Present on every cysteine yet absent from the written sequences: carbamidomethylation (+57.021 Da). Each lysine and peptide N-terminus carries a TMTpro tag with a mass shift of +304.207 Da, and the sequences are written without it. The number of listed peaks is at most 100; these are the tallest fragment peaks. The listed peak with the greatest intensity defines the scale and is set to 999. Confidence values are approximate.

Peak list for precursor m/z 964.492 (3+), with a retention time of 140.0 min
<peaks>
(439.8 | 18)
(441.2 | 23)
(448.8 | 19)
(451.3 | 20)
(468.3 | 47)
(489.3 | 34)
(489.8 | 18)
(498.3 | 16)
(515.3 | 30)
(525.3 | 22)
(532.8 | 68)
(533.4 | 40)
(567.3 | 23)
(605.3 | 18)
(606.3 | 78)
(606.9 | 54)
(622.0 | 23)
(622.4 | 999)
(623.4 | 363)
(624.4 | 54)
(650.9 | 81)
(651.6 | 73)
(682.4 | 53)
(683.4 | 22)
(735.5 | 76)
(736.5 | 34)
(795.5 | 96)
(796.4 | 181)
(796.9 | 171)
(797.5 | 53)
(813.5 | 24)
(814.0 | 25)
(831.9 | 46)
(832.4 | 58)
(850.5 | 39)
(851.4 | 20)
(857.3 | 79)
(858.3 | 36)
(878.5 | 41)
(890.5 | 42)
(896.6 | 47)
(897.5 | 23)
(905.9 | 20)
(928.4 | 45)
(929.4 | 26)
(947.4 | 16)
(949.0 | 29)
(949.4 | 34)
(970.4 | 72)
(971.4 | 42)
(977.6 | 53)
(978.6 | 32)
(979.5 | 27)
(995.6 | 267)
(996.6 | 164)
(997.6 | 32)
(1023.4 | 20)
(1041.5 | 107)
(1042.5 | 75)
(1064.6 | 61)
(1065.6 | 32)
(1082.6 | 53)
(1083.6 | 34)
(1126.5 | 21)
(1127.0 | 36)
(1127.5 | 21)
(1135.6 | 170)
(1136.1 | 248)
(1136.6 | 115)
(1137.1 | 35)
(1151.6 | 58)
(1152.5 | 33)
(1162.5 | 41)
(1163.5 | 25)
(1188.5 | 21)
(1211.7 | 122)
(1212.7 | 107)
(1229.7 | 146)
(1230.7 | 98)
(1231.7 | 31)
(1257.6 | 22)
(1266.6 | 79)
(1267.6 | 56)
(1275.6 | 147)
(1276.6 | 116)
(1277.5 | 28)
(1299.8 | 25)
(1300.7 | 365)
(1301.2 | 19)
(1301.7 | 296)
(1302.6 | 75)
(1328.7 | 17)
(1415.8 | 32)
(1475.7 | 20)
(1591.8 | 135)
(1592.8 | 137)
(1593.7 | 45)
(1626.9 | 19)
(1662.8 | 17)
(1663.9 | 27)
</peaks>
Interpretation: YVDLTVSFAPDIDGDEDLPGPPVR
How sure: 99%
Matched intensity: 57%; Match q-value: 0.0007; Order not fixed by the main ion series: Y1-D3, P10-I12, G14-E16, G20-R24
Assigned peaks:
  525.3 y5
  622.4 y6
  735.5 y7
  850.5 y8
  1151.6 y11
  1266.6 y12
  1591.8 y15
  796.4 y15(2+)
  1662.8 y16
  831.9 y16(2+)
  949.0 y18(2+)
  682.4 b3
  795.5 b4
  896.6 b5
  995.6 b6
  1082.6 b7
  1229.7 b8
  1300.7 b9
  650.9 b9(2+)
  813.5 b12(2+)
  1135.6 b18(2+)
  878.5 b5-18
  977.6 b6-18
  1064.6 b7-18
  1211.7 b8-18
  623.4 y6 isotope
  683.4 b3 isotope
  736.5 y7 isotope
  851.4 y8 isotope
  897.5 b5 isotope
  978.6 b6-18 isotope
  996.6 b6 isotope
  1065.6 b7-18 isotope
  1083.6 b7 isotope
  1152.5 y11 isotope
  1230.7 b8 isotope
  1267.6 y12 isotope
  1592.8 y15 isotope

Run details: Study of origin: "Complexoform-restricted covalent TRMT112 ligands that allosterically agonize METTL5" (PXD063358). The sample comes from Homo sapiens. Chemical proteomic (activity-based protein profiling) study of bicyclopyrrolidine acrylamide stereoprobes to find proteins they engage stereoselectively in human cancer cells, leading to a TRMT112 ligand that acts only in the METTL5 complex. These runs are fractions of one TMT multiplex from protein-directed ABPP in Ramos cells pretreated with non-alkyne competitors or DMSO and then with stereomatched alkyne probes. Recorded for this sample: strain: Ramos; material: cells; extract: streptavidin enrichment of probe-labelled proteins (protein-directed ABPP); method: TMT multiplex, MS3, Orbitrap; multiplexed conditions: DMSO or competitors FWG-1A, FWG-1B, FWG-2A, FWG-2B (50 µM, 3 h) followed by alkyne probes FWG-3A, FWG-3B, FWG-4A, FWG-4B (10 µM, 1 h); fraction: 06. The digesting enzyme was trypsin. The data were collected using CID fragmentation. Fragment tolerance: 0.5 m/z.